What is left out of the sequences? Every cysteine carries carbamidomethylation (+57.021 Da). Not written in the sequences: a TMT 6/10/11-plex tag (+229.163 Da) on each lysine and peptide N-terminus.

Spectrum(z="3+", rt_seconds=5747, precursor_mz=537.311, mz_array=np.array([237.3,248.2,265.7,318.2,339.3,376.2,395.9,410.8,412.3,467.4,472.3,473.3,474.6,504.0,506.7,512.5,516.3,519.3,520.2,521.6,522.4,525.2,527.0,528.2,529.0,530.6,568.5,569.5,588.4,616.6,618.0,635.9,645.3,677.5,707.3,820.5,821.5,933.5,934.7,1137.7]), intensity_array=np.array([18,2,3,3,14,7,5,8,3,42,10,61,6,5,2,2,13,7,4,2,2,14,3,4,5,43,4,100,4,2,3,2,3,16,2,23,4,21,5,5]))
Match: PCYGILFGPK
Probability correct: 0.99
Modified residues: only the fixed ones | Theoretical neutral mass: 1608.9104 Da | Intensity explained: 81% | Bond coverage: 6 of 9 | Organism: Homo sapiens | Observed mass: 1608.911 Da | Residues whose order the peaks leave open: P1-G4
Fragment assignments: y1+ 376.2, y2+ 473.3, y2++ 237.3, y3+ 530.6, y3++ 265.7, y4+ 677.5, y4++ 339.3, y5++ 395.9, b4+ 707.3, b5+ 820.5, b5++ 410.8, b6+ 933.5, b6++ 467.4, b8+ 1137.7, b8++ 569.5, b9++ 618.0, y7-NH3++ or y7-H2O++ 472.3, b5+ M+1 821.5, b6+ M+1 934.7

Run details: organism=Homo sapiens. Paired high grade serous ovarian cancer cell lines taken from three patients before and after acquiring platinum resistance were treated with carboplatin (8 and 24 hours) or vehicle, in biological triplicate, and profiled by multiomics to find pathways linked to resistance. These runs are the acetylome of the cell lines, multiplexed as six TMT-10plex groups, each with a pooled bridge channel. Sample conditions: material: cells; health: high grade serous ovarian cancer; extract: acetyl-lysine peptide enrichment (acetylome); multiplexed conditions: cell line pairs (platinum-sensitive and resistant), carboplatin 8 h, 24 h or vehicle, plus bridge channel. The enzyme used for digestion was trypsin. Fragmentation by CID; spectra measured on Orbitrap Fusion. Fragment m/z values are accurate only to about 0.5.